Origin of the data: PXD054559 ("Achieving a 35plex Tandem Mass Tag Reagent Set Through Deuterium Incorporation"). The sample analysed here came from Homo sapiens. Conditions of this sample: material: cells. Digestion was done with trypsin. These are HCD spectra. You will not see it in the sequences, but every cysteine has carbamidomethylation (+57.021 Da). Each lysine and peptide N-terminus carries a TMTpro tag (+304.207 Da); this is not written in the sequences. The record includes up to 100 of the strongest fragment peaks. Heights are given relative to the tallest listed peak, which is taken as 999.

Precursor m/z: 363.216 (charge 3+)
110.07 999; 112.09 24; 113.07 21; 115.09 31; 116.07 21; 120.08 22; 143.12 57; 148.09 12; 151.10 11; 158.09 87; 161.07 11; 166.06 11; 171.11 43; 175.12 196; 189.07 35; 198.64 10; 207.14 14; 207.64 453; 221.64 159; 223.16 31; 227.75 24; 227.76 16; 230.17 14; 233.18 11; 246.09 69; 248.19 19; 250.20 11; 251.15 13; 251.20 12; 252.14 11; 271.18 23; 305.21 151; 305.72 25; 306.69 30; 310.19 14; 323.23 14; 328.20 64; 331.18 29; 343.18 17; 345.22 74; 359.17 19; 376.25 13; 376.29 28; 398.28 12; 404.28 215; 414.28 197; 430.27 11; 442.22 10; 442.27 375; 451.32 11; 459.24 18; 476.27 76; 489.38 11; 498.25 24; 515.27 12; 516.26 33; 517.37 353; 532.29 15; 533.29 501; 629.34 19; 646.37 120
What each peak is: 175.12 y1 +R, 345.22 y3 +GL, 476.27 y4 +M, 533.29 y5 +G, 646.37 y6 +I, 442.27 b1 +H, 221.64 b1 2+, 306.69 b3 2+ +IG, 158.09 y1-NH3, 271.18 y2-NH3, 328.20 y3-NH3, 459.24 y4-NH3, 516.26 y5-NH3, 629.34 y6-NH3, 414.28 a1, 143.12 int(IG-CO), 161.07 int(GM-CO), 171.11 int(IG), 189.07 int(GM), 246.09 int(GMG), 359.17 int(IGMG), 110.07 imm(H), 112.09 imm(R-NH3), 305.21 cleaved tag
Candidates, best first: {"HIGMGLR": "98%"}
Chemical formula: C41[13C]7H83N13[15N]2O11S
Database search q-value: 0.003
Source protein: Non-lysosomal glucosylceramidase (GBA2, Q9HCG7)
Position in protein: 114-120
Neutral mass: 1086.626 Da
Residues whose order the peaks leave open: G5-L6